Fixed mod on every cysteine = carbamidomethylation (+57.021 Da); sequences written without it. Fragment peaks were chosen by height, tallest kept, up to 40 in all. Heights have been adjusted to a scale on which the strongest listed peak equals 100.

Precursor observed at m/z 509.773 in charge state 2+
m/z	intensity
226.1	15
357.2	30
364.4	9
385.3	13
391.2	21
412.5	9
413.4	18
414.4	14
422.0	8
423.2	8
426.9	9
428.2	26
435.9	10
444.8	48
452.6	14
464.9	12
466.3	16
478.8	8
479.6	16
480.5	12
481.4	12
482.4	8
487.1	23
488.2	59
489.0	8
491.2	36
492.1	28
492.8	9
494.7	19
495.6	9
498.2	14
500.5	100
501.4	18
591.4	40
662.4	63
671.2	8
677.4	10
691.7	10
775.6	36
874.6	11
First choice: (+43.01)-TVIASLDEK
P(correct): 0.85
Could also be: nothing close
Calculated monoisotopic mass: 1017.5342 Da | Intensity explained: 41% | Bond coverage: 5 of 8 | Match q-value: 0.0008 | Measured neutral mass: 1017.531 Da
Assignments: b2-H2O = 226.1 | b3 = 357.2 | y3 = 391.2 | b4 = 428.2 | p-H2O²⁺ = 500.5 | y5 = 591.4 | y6 = 662.4 | y7 = 775.6 | y8 = 874.6

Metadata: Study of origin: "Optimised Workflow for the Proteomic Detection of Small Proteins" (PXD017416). Organism of origin: Bacillus subtilis subsp. subtilis str. 168. The sample: strain: 168 trp+; material: cells; extract: Lys-C digest; method: LTQ Orbitrap Elite, CID. These are CID spectra. MS2 resolution: low (0.5 m/z tolerance).